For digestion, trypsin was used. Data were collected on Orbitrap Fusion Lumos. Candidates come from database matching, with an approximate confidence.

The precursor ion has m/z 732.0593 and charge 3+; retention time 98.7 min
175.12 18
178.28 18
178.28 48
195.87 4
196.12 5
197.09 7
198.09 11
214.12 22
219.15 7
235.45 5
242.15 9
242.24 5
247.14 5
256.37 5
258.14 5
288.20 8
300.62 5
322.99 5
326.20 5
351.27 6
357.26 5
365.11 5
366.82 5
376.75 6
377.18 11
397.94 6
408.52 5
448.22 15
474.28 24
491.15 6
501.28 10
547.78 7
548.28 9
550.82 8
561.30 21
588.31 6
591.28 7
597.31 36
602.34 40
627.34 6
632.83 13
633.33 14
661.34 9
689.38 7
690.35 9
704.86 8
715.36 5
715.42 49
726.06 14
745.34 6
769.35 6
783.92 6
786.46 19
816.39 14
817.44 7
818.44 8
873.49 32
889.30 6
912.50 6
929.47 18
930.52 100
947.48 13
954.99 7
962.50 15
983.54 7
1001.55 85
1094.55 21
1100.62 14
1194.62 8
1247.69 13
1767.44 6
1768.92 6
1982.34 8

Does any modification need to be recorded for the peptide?
No reportable modification.

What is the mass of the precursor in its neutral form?
Evaluating 3 × (m/z − 1.00728) gives 2193.156 Da.

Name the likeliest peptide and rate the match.
VNYALEGSIFVAGSAIQWLR (almost certain, 99%)

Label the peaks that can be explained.
175.12 is y1, 288.20 is y2, 474.28 is y3, 602.34 is y4, 715.42 is y5, 786.46 is y6, 873.49 is y7, 930.52 is y8, 1001.55 is y9, 501.28 is y9^2+, 1100.62 is y10, 550.82 is y10^2+, 1247.69 is y11, 817.44 is y15^2+, 214.12 is b2, 377.18 is b3, 448.22 is b4, 561.30 is b5, 690.35 is b6, 947.48 is b9, 1094.55 is b10, 912.50 is y8-H2O, 983.54 is y9-H2O, 197.09 is b2-NH3, 816.39 is b8-H2O, 929.47 is b9-H2O, 726.06 is parent-H2O^3+, 219.15 is internal FV-CO, 242.15 is internal IQ, 247.14 is internal FV, 258.14 is internal GSI

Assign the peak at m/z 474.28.
The peak at m/z 474.28 is assigned to y3, which represents the last 3 residues (WLR), charge 1+.

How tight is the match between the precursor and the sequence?
Calculated m/z: 732.0600; error: -1.0 ppm.